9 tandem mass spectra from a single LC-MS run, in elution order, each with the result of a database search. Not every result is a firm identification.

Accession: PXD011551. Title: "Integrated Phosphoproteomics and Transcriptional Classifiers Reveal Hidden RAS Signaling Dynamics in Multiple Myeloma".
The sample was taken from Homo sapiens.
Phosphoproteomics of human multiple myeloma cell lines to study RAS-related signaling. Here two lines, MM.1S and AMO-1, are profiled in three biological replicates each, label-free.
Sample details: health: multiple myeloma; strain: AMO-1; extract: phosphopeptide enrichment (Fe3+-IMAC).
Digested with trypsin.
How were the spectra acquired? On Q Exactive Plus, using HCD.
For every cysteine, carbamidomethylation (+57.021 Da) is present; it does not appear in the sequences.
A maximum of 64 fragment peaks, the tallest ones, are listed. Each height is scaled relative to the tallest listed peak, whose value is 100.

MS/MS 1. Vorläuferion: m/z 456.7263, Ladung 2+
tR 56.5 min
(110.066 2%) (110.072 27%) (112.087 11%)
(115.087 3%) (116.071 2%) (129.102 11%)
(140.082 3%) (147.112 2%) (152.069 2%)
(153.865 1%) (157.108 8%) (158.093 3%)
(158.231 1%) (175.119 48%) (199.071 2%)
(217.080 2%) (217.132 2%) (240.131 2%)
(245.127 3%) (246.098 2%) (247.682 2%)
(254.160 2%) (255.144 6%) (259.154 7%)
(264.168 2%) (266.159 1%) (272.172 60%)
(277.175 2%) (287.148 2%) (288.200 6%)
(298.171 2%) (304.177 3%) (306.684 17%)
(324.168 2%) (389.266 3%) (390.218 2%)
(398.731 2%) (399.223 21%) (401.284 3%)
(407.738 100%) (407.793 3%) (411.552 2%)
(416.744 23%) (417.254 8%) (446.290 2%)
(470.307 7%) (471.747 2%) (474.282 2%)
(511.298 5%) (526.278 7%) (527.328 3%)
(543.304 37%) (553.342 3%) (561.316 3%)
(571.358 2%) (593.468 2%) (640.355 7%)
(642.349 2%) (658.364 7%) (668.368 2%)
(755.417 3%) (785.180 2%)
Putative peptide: RFIGS[Phospho]PR
P(correct): 99%
Marked peaks:
175.119,y(1)+
272.172,y(2)+
304.177,b(2)+
474.282,b(4)+
157.108,y(1)-H2O+
158.093,y(1)-NH3+
254.160,y(2)-H2O+
255.144,y(2)-NH3+
511.298,y(5)-H3PO4+
658.364,y(6)-H3PO4+
287.148,b(2)-NH3+
543.304,b(5)-H3PO4+
640.355,b(6)-H3PO4+
389.266,a(3)+
446.290,a(4)+
407.738,precursor-H3PO4++
112.087,immonium R-NH3

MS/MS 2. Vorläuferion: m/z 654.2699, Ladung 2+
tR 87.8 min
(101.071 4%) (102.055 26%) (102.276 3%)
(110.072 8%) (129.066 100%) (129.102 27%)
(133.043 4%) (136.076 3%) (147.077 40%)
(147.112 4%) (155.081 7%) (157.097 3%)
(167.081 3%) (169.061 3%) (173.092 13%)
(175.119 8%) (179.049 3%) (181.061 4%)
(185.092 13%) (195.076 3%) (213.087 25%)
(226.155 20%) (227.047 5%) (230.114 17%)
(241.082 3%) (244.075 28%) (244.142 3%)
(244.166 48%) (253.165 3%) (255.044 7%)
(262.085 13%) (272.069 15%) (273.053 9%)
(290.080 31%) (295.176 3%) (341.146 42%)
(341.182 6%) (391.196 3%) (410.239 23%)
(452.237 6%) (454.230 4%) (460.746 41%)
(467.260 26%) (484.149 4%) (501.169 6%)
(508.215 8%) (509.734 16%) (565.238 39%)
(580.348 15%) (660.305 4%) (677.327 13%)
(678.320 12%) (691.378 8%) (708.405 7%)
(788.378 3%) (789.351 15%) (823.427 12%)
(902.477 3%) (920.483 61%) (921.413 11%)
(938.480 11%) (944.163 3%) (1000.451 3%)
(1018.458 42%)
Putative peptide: ECPDQLGPS[Phospho]PK
P(correct): 99%
Marked peaks:
147.112,y(1)+
244.166,y(2)+
508.215,y(4)+
565.238,y(5)+
678.320,y(6)+
921.413,y(8)+
1018.458,y(9)+
509.734,y(9)++
290.080,b(2)+
129.102,y(1)-H2O+
226.155,y(2)-H2O+
410.239,y(4)-H3PO4+
467.260,y(5)-H3PO4+
580.348,y(6)-H3PO4+
660.305,y(6)-H2O+
708.405,y(7)-H3PO4+
788.378,y(7)-H2O+
789.351,y(7)-NH3+
823.427,y(8)-H3PO4+
920.483,y(9)-H3PO4+
1000.451,y(9)-H2O+
460.746,y(9)-H3PO4++
272.069,b(2)-H2O+
484.149,b(4)-H2O+
102.055,a(1)+
262.085,a(2)+
155.081,internal GP
185.092,internal PD-CO
213.087,internal PD
341.146,internal PDQ
454.230,internal PDQL
101.071,immonium Q
133.043,immonium C(cam)

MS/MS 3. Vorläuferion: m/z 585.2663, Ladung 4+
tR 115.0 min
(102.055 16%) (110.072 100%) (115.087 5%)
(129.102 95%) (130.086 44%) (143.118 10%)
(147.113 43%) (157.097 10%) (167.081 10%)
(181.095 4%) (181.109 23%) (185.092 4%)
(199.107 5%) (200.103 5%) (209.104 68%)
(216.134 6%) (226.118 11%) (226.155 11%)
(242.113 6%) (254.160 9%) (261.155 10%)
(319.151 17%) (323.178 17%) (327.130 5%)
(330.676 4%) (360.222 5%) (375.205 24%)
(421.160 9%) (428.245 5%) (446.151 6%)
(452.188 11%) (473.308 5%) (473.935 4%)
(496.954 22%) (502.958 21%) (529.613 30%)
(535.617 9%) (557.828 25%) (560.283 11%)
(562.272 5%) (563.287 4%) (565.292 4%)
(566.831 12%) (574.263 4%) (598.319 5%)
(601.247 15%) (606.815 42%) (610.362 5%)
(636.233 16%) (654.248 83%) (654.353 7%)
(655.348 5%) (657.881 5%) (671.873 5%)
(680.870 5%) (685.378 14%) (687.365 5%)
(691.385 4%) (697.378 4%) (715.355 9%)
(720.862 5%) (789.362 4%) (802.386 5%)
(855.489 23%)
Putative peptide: HAQDSDPRS[Phospho]PTLGIART[Phospho]PMK
P(correct): 70%
Other possibilities: HAQDSDPRSPT[Phospho]LGIART[Phospho]PMK, 20%
Marked peaks (first sequence):
147.113,y(1)+
375.205,y(3)+
562.272,y(14)+++
209.104,b(2)+
452.188,b(4)+
654.248,b(6)+
129.102,y(1)-H2O+
130.086,y(1)-NH3+
685.378,y(6)-H3PO4+
855.489,y(8)-H3PO4+
428.245,y(8)-H3PO4++
319.151,b(3)-H2O+
636.233,b(6)-H2O+
181.109,a(2)+
199.107,internal PT
200.103,internal AQ
254.160,internal PR
421.160,internal PRS[Phospho]
446.151,internal QDSD
110.072,immonium H

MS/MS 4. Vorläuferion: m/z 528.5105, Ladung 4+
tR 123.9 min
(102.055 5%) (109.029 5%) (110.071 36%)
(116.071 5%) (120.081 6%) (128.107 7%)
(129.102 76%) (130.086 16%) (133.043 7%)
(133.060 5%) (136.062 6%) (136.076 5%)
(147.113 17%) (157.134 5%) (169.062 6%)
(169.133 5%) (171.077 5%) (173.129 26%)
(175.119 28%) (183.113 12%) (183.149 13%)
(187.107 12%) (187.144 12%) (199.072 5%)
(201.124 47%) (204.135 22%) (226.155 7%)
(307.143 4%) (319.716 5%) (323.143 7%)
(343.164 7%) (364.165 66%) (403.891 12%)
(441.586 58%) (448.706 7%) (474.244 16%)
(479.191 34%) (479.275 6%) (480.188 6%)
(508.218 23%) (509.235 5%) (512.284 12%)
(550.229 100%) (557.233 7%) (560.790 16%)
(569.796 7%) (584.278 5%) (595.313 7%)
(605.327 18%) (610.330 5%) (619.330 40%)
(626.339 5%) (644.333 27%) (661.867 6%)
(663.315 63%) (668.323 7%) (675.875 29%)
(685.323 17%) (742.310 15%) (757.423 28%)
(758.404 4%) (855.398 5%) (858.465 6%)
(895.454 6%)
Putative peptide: T[Phospho]DSRDKPLKDVIIADCGK
P(correct): 50%
Other possibilities: TDS[Phospho]RDKPLKDVIIADCGK, 50%
Marked peaks (first sequence):
147.113,y(1)+
204.135,y(2)+
364.165,y(3)+
479.191,y(4)+
550.229,y(5)+
663.315,y(6)+
668.323,b(11)++
129.102,y(1)-H2O+
130.086,y(1)-NH3+
187.107,y(2)-NH3+
199.072,b(2)-H3PO4+
557.233,b(5)-H3PO4+
685.323,b(6)-H3PO4+
343.164,b(6)-H3PO4++
895.454,b(8)-H3PO4+
512.284,b(9)-H3PO4++
569.796,b(10)-H3PO4++
619.330,b(11)-H3PO4++
675.875,b(12)-H3PO4++
226.155,internal KP
133.043,immonium C(cam)

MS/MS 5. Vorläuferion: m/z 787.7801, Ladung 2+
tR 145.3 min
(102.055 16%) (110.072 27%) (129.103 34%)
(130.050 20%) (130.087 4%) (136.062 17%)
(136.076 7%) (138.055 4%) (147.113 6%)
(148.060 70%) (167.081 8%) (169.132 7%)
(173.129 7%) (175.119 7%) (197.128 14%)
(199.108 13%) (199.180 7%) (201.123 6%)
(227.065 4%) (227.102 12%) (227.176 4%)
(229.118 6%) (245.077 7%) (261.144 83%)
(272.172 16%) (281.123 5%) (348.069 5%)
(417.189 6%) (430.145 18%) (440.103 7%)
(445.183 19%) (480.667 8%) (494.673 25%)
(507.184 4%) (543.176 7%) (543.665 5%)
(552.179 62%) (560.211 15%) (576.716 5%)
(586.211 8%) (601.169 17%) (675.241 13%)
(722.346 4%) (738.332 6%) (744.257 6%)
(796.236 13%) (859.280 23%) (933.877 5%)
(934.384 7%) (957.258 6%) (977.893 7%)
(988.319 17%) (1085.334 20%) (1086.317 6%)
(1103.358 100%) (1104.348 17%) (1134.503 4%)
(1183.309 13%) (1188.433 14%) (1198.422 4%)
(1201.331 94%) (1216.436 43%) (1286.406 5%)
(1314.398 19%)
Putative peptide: SGYHDDS[Phospho]DEDLLE
P(correct): 99%
Marked peaks:
148.060,y(1)+
261.144,y(2)+
744.257,y(12)++
445.183,b(4)+
560.211,b(5)+
675.241,b(6)+
957.258,b(8)+
1086.317,b(9)+
543.665,b(9)++
1201.331,b(10)+
601.169,b(10)++
1314.398,b(11)+
130.050,y(1)-H2O+
859.280,b(8)-H3PO4+
430.145,b(8)-H3PO4++
988.319,b(9)-H3PO4+
494.673,b(9)-H3PO4++
1103.358,b(10)-H3PO4+
1183.309,b(10)-H2O+
552.179,b(10)-H3PO4++
1216.436,b(11)-H3PO4+
417.189,a(4)+
199.180,internal LL-CO
201.123,internal DL-CO
227.065,internal DE-H2O
227.176,internal LL
229.118,internal DL
245.077,internal DE
102.055,immonium E
110.072,immonium H
136.076,immonium Y

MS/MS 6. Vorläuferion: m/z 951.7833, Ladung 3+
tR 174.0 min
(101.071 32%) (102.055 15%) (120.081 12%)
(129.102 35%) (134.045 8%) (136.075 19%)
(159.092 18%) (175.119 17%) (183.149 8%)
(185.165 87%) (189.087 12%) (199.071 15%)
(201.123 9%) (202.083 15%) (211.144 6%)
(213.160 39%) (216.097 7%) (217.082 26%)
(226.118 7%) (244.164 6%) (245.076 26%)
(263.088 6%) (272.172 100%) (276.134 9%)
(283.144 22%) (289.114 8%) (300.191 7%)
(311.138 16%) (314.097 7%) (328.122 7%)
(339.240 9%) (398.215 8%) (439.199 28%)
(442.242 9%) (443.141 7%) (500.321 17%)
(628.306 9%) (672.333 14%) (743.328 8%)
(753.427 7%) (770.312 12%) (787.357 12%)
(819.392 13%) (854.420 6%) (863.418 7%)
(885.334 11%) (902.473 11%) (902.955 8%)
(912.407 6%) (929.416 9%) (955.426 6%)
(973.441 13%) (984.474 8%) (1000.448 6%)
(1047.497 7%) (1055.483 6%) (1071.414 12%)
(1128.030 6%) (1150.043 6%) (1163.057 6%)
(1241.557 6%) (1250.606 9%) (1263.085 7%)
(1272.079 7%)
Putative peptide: VLSNSGWGQTPIKQNTAWDTETS[Phospho]PR
P(correct): 85%
Other possibilities: VLSNSGWGQTPIKQNTAWDTET[Phospho]SPR, 5%
Marked peaks (first sequence):
175.119,y(1)+
272.172,y(2)+
770.312,y(6)+
885.334,y(7)+
1071.414,y(8)+
1055.483,y(18)++
213.160,b(2)+
300.191,b(3)+
442.242,y(4)-H3PO4+
672.333,y(6)-H3PO4+
787.357,y(7)-H3PO4+
973.441,y(8)-H3PO4+
185.165,a(2)+
183.149,internal PI-CO
189.087,internal DT-CO
199.071,internal DT-H2O
201.123,internal LS
202.083,internal SN
211.144,internal PI
216.097,internal NT
217.082,internal DT
289.114,internal SNS
339.240,internal PIK
101.071,immonium Q
102.055,immonium E
159.092,immonium W

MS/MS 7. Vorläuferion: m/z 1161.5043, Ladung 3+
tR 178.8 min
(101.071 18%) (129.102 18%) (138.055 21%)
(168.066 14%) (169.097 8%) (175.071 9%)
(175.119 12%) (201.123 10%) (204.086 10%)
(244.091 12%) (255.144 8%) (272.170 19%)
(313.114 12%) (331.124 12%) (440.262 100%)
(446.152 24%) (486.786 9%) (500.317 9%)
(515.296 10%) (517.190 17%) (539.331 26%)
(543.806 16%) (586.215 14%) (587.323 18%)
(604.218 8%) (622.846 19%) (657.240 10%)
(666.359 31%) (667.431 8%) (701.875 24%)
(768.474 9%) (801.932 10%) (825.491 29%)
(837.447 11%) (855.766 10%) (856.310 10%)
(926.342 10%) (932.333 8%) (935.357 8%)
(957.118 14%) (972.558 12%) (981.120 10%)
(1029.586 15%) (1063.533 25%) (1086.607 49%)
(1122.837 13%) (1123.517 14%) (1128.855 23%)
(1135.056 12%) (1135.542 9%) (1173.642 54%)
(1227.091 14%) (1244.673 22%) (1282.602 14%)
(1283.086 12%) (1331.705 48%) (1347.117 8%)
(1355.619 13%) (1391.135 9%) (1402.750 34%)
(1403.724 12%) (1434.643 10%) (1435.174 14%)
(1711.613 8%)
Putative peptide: DSQDASAEQS[Phospho]DHDDEVASLASASGGFGTKVPAPR
P(correct): 98%
Marked peaks:
175.119,y(1)+
272.170,y(2)+
440.262,y(4)+
539.331,y(5)+
667.431,y(6)+
768.474,y(7)+
825.491,y(8)+
972.558,y(9)+
486.786,y(9)++
1029.586,y(10)+
515.296,y(10)++
1086.607,y(11)+
543.806,y(11)++
1173.642,y(12)+
587.323,y(12)++
1244.673,y(13)+
622.846,y(13)++
1331.705,y(14)+
666.359,y(14)++
1402.750,y(15)+
701.875,y(15)++
801.932,y(17)++
837.447,y(18)++
1135.056,y(23)++
331.124,b(3)+
446.152,b(4)+
517.190,b(5)+
604.218,b(6)+
855.766,b(15)++
255.144,y(2)-NH3+
1227.091,y(25)-H3PO4++
313.114,b(3)-H2O+
586.215,b(6)-H2O+
657.240,b(7)-H2O+
1711.613,b(16)-H3PO4+
856.310,b(16)-H3PO4++
935.357,b(18)-H3PO4++
175.071,a(2)+
1128.855,precursor-H3PO4+++
169.097,internal PA
201.123,internal SL
244.091,internal QD
101.071,immonium Q

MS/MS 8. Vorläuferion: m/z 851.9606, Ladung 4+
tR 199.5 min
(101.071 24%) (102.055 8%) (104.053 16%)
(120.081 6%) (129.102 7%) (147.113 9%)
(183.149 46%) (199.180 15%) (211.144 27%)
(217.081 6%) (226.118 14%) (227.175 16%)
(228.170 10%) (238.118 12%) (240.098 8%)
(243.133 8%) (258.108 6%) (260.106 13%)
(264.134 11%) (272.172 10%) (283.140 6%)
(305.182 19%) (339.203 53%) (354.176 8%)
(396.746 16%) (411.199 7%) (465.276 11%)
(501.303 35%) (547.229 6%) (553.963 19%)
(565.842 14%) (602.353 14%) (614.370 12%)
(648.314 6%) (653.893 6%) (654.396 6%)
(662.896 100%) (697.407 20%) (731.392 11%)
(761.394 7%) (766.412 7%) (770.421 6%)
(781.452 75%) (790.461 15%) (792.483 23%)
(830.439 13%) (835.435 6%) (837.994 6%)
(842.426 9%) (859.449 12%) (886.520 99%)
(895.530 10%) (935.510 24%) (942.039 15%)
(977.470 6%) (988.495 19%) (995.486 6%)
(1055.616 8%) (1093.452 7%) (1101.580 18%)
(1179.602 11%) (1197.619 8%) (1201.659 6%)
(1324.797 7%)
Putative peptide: ILEGPQQSLSGSPLQPIPAS[Phospho]PPPQIPPGLRPR
P(correct): 90%
Marked peaks:
272.172,y(2)+
792.483,y(7)+
396.746,y(7)++
565.842,y(10)++
614.370,y(11)++
1324.797,y(12)+
662.896,y(12)++
830.439,y(15)++
553.963,y(15)+++
935.510,y(17)++
227.175,b(2)+
766.412,b(7)+
1197.619,b(12)+
697.407,y(13)-H3PO4++
781.452,y(15)-H3PO4++
837.994,y(16)-H3PO4++
886.520,y(17)-H3PO4++
1055.616,y(20)-H3PO4++
835.435,b(8)-H2O+
1179.602,b(12)-H2O+
199.180,a(2)+
183.149,internal PL-CO
211.144,internal PL
226.118,internal PQ
243.133,internal LE
283.140,internal GPQ
339.203,internal PLQ
354.176,internal PQQ
411.199,internal GPQQ
101.071,immonium Q
102.055,immonium E

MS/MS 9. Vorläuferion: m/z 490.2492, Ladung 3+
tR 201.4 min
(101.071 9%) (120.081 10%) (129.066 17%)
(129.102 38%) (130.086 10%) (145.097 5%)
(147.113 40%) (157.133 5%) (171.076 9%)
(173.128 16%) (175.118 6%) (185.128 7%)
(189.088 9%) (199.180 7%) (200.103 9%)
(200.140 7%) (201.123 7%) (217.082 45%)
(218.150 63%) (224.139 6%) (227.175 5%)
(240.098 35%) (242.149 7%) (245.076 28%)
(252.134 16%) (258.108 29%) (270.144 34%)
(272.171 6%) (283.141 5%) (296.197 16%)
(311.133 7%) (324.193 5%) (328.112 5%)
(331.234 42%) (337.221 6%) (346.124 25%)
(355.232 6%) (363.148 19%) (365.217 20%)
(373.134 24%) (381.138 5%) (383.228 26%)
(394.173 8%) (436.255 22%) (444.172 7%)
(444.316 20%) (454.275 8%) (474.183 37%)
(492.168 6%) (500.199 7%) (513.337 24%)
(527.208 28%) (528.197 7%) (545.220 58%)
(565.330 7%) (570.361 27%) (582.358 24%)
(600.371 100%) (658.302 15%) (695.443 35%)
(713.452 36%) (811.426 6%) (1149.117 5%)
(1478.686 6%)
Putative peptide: TDEQALLSS[Phospho]ILAK
P(correct): 80%
Other possibilities: TDEQALLS[Phospho]SILAK, 20%
Marked peaks (first sequence):
147.113,y(1)+
218.150,y(2)+
331.234,y(3)+
444.316,y(4)+
811.426,y(7)+
217.082,b(2)+
346.124,b(3)+
474.183,b(4)+
545.220,b(5)+
658.302,b(6)+
129.102,y(1)-H2O+
130.086,y(1)-NH3+
200.140,y(2)-H2O+
201.123,y(2)-NH3+
513.337,y(5)-H3PO4+
600.371,y(6)-H3PO4+
713.452,y(7)-H3PO4+
328.112,b(3)-H2O+
527.208,b(5)-H2O+
528.197,b(5)-NH3+
189.088,a(2)+
157.133,internal AL-CO
185.128,internal AL
199.180,internal LL-CO
200.103,internal QA
227.175,internal LL
240.098,internal EQ-H2O
245.076,internal DE
258.108,internal EQ
373.134,internal DEQ
394.173,internal S[Phospho]IL
444.172,internal DEQA
101.071,immonium Q